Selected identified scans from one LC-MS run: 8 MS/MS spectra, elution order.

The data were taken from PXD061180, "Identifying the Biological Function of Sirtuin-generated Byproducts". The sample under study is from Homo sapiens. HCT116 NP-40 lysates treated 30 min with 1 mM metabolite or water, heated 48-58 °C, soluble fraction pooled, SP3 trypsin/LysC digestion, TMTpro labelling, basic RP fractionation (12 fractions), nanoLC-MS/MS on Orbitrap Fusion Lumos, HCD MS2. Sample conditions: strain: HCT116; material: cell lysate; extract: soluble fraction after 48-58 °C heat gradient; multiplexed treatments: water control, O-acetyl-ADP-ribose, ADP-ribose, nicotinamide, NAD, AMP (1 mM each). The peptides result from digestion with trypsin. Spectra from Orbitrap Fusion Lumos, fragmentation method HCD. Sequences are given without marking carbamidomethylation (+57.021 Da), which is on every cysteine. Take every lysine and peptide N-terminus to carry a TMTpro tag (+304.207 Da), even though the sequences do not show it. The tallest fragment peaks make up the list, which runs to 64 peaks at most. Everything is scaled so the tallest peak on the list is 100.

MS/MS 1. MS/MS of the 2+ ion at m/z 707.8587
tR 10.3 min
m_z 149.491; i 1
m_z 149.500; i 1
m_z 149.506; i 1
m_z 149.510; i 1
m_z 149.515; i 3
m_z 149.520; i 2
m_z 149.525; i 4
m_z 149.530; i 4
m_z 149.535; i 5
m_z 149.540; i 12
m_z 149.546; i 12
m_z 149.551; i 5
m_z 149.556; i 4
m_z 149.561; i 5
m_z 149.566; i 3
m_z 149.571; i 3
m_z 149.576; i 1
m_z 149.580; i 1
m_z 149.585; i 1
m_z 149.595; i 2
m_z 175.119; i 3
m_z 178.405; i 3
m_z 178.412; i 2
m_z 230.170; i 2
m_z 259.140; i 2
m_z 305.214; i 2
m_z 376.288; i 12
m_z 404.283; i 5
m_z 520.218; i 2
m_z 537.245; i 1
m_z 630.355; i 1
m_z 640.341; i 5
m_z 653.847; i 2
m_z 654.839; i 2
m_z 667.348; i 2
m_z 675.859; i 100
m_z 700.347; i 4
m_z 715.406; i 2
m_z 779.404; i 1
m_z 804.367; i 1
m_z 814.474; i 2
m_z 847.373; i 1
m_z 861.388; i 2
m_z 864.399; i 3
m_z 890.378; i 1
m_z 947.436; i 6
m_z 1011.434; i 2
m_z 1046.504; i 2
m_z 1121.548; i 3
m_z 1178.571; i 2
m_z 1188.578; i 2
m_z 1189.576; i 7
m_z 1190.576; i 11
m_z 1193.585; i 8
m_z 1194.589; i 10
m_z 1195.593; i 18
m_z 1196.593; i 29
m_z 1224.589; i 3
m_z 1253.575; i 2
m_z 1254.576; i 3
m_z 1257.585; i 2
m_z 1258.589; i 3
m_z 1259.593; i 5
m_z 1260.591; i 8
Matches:
1) VM(+15.99)NNVTCTR 0.85
Protein: Fatty acid-binding protein 5 (FABP5, Q01469)
Protein's organism: Homo sapiens
Measured neutral mass: 1413.703 Da
Cleavage: one end was not made by the enzyme
Identified fragments: parent-CH4SO²⁺ (675.86); a1 (376.29); y8-CH4SO (947.44); b1 (404.28); b7-H2O (1121.55); y1 (175.12); y7 (864.40); y2-NH3 (259.14); y4-NH3 (520.22); b4-CH4SO (715.41); tag ion (305.21); b5-CH4SO (814.47); y8 (1011.43); b4 (779.40); y4 (537.25); y7-NH3 (847.37)

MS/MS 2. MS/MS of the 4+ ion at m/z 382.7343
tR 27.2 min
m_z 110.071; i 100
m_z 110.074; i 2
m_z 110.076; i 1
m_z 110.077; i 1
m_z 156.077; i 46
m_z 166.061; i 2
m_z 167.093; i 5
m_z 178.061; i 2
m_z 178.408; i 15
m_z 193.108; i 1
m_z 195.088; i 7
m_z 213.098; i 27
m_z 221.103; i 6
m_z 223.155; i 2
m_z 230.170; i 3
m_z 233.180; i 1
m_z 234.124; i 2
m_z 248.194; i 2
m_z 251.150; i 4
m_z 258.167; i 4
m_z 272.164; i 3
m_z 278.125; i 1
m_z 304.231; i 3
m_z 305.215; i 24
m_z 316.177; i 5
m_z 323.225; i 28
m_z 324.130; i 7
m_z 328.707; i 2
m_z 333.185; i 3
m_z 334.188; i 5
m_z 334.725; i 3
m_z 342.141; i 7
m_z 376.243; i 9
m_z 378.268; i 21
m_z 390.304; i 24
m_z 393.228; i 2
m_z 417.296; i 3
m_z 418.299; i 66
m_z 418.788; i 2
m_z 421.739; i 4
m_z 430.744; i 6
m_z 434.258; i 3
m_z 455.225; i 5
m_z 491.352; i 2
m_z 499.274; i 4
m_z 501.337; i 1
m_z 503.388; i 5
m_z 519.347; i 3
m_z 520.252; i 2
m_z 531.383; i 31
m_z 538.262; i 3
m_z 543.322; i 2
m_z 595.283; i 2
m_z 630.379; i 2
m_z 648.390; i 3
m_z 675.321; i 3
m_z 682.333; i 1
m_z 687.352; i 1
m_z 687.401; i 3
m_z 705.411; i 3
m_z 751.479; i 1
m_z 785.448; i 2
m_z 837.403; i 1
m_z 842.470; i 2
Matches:
1) ILHT(-18.01)YYK 0.85
Measured neutral mass: 1526.908 Da
Identified fragments: H immonium (110.07); b1 (418.30); b2 (531.38); tag ion (305.22); a1 (390.30); b4²⁺ (376.24); internal HT(-18.01) (221.10); y4²⁺ (430.74); internal LHT(-18.01)-H2O (316.18); a2 (503.39); internal LHT(-18.01) (334.19); y4-H2O²⁺ (421.74); y5²⁺ (499.27); internal LH (251.15); y5³⁺ (333.19); b3²⁺ (334.73); y4-H2O (842.47); internal LH-CO (223.16); internal HT(-18.01)-CO (193.11); b4 (751.48)

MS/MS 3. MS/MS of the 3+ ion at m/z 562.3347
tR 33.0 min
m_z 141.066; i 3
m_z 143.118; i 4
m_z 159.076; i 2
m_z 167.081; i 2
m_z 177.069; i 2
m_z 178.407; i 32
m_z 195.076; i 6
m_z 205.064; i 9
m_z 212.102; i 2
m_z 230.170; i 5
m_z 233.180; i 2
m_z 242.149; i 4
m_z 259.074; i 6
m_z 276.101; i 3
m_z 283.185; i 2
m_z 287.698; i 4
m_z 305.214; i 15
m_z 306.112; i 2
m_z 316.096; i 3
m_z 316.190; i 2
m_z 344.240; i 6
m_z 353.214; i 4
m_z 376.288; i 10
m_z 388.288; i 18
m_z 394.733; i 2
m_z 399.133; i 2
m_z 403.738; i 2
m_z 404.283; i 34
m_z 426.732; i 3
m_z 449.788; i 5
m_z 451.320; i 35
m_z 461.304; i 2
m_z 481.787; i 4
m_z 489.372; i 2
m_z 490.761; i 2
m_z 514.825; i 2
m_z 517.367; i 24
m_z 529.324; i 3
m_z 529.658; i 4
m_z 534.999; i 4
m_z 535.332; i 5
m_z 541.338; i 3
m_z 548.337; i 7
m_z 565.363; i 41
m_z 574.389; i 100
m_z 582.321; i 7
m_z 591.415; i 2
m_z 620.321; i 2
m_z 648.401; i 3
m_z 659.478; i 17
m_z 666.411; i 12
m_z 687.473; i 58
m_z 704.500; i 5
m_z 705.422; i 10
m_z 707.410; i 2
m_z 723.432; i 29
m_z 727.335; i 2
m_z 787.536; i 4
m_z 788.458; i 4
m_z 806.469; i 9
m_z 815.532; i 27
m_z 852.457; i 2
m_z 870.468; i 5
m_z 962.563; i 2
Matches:
1) VIGLQM(+15.99)GTNK 0.99
Measured neutral mass: 1683.982 Da
Cleavage: one end was not made by the enzyme
Identified fragments: b3 (574.39); b4 (687.47); y2 (565.36); y1 (451.32); b1 (404.28); y4 (723.43); b5 (815.53); b2 (517.37); a4 (659.48); tag ion (305.21); y3 (666.41); y4-H2O (705.42); a1 (376.29); y5-CH4SO (806.47); internal M(+15.99)G (205.06); y2-NH3 (548.34); y5 (870.47); y4-H2O²⁺ (353.21); a5 (787.54); internal LQ (242.15); internal GT-H2O (141.07); y5-H2O²⁺ (426.73); y3-H2O (648.40); internal QM(+15.99) (276.10); internal M(+15.99)G-CO (177.07); internal M(+15.99)GT (306.11); b6 (962.56); y6-H2O²⁺ (490.76); internal GT (159.08); y5-H2O (852.46); y2²⁺ (283.19); a2 (489.37)

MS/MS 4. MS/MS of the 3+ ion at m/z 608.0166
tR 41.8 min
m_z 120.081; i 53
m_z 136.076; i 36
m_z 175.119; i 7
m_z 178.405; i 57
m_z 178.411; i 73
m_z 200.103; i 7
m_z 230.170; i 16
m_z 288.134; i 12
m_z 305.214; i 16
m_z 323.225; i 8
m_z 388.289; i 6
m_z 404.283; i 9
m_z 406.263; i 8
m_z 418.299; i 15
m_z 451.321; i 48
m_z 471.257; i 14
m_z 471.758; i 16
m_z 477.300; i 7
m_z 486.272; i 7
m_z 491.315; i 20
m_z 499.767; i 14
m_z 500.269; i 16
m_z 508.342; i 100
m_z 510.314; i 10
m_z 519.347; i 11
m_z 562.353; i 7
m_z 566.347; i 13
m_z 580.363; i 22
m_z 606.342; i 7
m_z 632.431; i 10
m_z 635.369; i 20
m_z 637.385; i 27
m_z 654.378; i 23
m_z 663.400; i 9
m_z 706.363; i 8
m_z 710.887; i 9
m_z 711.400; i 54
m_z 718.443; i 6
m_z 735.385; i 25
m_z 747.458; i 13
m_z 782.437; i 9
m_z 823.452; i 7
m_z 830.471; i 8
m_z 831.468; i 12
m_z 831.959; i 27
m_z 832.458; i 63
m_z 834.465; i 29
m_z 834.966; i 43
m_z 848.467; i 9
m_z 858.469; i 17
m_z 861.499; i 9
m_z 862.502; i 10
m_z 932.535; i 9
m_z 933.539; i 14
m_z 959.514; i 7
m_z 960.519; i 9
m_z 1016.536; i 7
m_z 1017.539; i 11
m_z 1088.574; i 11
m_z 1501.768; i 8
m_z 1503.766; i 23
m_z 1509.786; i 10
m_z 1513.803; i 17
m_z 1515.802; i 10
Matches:
1) SVYGFTGAQVGK 0.99
Protein: DNA polymerase delta catalytic subunit (POLD1, P28340)
Protein's organism: Homo sapiens
Measured neutral mass: 1821.028 Da
Cleavage: one end was not made by the enzyme
Identified fragments: y2 (508.34); b4 (711.40); F immonium (120.08); y1 (451.32); Y immonium (136.08); b3 (654.38); b2 (491.32); b5 (858.47); tag ion (305.21); a5 (830.47); b6 (959.51); b7 (1016.54); y4-NH3 (718.44)

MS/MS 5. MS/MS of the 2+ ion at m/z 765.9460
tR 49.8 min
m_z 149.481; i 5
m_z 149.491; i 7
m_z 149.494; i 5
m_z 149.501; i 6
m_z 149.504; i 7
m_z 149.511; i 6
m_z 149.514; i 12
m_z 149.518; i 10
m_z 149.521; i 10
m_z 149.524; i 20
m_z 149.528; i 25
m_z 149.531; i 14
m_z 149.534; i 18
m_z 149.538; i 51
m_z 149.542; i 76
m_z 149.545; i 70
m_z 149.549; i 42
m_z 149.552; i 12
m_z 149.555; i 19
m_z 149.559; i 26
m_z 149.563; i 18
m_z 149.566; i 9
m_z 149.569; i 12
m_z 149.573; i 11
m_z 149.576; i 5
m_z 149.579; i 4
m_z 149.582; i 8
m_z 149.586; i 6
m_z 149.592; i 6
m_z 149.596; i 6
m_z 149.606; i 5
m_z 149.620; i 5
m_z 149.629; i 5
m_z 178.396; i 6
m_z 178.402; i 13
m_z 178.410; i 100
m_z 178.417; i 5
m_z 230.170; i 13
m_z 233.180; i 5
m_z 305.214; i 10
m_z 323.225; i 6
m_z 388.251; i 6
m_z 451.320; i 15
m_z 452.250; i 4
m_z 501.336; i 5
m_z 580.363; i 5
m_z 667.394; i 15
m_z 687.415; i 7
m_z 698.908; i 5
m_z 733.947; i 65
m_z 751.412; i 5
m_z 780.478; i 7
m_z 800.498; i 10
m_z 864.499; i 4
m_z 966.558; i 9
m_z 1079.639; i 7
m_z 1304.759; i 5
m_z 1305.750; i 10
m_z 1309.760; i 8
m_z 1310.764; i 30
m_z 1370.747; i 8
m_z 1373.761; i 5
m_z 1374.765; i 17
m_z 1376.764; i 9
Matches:
1) M(+15.99)LWLSEK 0.90
Protein: ATP-dependent 6-phosphofructokinase, liver type (PFKL, P17858)
Protein's organism: Homo sapiens
Measured neutral mass: 1529.877 Da
Cleavage: one end was not made by the enzyme
Identified fragments: parent-CH4SO²⁺ (733.95); y3 (667.39); y1 (451.32); b4-CH4SO (800.50); tag ion (305.21); y5 (966.56); y4 (780.48); b3-CH4SO (687.42); y6 (1079.64); y2 (580.36); b2-CH4SO (501.34); b3 (751.41); b1 (452.25); b4 (864.50)

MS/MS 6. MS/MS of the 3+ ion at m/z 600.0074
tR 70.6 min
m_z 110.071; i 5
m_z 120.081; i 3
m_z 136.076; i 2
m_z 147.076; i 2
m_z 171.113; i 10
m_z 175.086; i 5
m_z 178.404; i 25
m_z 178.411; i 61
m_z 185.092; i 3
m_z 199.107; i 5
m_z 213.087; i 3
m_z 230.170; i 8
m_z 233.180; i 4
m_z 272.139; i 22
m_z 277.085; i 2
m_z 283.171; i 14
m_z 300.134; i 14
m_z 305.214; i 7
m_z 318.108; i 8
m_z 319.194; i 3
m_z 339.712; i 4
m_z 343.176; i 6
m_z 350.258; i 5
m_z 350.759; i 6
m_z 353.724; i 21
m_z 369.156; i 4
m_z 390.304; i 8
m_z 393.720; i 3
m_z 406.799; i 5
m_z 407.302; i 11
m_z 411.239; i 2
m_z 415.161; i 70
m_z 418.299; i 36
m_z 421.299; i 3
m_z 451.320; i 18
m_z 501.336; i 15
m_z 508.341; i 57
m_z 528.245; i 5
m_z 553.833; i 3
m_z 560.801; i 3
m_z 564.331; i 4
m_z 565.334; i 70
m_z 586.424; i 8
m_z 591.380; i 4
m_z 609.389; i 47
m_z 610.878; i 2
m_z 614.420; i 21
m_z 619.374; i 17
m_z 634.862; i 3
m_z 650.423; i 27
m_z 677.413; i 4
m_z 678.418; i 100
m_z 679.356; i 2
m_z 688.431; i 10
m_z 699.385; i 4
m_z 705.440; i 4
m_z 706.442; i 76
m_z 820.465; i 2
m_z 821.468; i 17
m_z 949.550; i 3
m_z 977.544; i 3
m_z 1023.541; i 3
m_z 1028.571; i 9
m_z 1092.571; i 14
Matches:
1) IM(+15.99)LPW(+15.99)DPTGK 0.90
Protein: Small ribosomal subunit protein uS3 (RPS3, P23396)
Protein's organism: Homo sapiens
Measured neutral mass: 1797.000 Da
Identified fragments: b3 (678.42); y4 (706.44); b2 (565.33); internal PW(+15.99)D (415.16); y2 (508.34); y3 (609.39); b1 (418.30); a3 (650.42); internal PW(+15.99)-CO (272.14); y4²⁺ (353.72); b3-CH4SO (614.42); y1 (451.32); y5 (821.47); b2-CH4SO (501.34); b6 (1092.57); internal PW(+15.99) (300.13); internal PT-CO (171.11); y4-H2O (688.43); b6-CH4SO (1028.57); a1 (390.30); internal W(+15.99)D (318.11); tag ion (305.21); internal PT (199.11); internal LPW(+15.99)D (528.25); y3-H2O (591.38); internal DP (213.09); y7²⁺ (560.80); internal DP-CO (185.09); b5 (977.54); a5 (949.55); y6 (1023.54); y5²⁺ (411.24)

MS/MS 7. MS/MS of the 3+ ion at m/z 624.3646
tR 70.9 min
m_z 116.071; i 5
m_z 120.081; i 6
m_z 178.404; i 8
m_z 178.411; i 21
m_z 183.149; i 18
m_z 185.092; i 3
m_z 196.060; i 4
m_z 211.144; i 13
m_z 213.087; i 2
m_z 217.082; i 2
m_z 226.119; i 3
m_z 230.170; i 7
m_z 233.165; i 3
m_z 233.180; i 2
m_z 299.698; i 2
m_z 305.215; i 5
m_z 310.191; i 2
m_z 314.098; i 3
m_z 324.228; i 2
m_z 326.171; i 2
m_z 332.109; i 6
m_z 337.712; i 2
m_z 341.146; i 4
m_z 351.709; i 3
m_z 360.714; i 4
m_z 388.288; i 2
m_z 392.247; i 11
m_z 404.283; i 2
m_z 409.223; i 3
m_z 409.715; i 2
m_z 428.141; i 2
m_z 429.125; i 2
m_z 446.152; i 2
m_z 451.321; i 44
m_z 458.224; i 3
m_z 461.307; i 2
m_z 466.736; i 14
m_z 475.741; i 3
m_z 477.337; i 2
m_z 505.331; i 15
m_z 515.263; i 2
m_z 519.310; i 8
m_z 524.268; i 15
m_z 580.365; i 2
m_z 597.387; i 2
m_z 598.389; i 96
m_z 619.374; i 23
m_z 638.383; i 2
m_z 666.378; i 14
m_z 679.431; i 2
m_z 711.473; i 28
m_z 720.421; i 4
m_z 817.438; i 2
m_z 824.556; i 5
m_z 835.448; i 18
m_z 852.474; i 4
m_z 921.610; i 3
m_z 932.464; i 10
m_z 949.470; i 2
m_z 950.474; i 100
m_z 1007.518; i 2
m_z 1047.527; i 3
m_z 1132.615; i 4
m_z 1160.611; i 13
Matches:
1) SLNTDDPLIFK 0.99
Protein: Adenosine deaminase (ADA, P00813)
Protein's organism: Homo sapiens
Measured neutral mass: 1870.072 Da
Cleavage: one end was not made by the enzyme
Identified fragments: b6 (950.47); y2 (598.39); y1 (451.32); y3 (711.47); b3 (619.37); b5 (835.45); internal PL-CO (183.15); b2 (505.33); b8 (1160.61); internal PL (211.14); b1 (392.25); b6-H2O (932.46); internal TDD (332.11); F immonium (120.08); tag ion (305.22); y4 (824.56); b4 (720.42); a8 (1132.62); internal DP-CO (185.09); b7 (1047.53); y5 (921.61); internal TDD-H2O (314.10); internal PLI (324.23); internal DPL (326.17); internal TD (217.08); internal NTDD (446.15); b5-H2O (817.44); internal DP (213.09); y5²⁺ (461.31); a2 (477.34); y2²⁺ (299.70)

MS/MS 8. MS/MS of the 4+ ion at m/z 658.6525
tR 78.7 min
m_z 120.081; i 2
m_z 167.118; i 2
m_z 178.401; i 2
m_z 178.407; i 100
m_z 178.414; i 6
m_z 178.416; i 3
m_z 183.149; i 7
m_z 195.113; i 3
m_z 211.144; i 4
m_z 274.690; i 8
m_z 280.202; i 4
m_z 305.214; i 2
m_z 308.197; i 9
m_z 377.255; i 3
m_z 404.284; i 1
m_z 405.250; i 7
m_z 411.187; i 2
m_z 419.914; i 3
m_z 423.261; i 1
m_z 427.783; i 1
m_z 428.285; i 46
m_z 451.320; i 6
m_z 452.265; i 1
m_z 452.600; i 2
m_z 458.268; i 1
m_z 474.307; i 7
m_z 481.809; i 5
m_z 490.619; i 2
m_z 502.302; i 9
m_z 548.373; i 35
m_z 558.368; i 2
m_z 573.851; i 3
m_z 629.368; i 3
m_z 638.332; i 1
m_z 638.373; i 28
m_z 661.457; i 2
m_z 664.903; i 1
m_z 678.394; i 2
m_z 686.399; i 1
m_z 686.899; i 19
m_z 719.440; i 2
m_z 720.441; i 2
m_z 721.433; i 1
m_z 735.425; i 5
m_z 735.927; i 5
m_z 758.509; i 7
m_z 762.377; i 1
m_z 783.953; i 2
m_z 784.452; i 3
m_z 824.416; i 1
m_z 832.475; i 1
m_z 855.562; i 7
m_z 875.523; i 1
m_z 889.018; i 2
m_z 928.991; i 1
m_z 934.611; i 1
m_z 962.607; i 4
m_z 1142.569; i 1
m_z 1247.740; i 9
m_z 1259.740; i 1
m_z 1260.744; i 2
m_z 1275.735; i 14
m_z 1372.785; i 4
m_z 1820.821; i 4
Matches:
1) PRPPPLPSEPPPPLPPLPK 0.99
Protein: Cyclin-T1 (CCNT1, O60563)
Protein's organism: Homo sapiens
Measured neutral mass: 2630.581 Da
Identified fragments: y5²⁺ (428.29); y2 (548.37); b9²⁺ (638.37); b10²⁺ (686.90); b9 (1275.74); internal PPPLP (502.30); internal PPL (308.20); a9 (1247.74); y2²⁺ (274.69); internal PPPL (405.25); internal PL-CO (183.15); y4 (758.51); y5 (855.56); y1 (451.32); b11²⁺ M+1 (735.93); b6²⁺ (481.81); b11²⁺ (735.43); b6 (962.61); b10 (1372.79); internal PL (211.14); b9-H2O²⁺ (629.37); b8²⁺ (573.85); internal PP (195.11); b12²⁺ M+1 (784.45); y3 (661.46); b12²⁺ (783.95); b14²⁺ (889.02); internal PP-CO (167.12); internal PSEP (411.19); b2 (558.37); tag ion (305.21); a6 (934.61); b13²⁺ (832.48)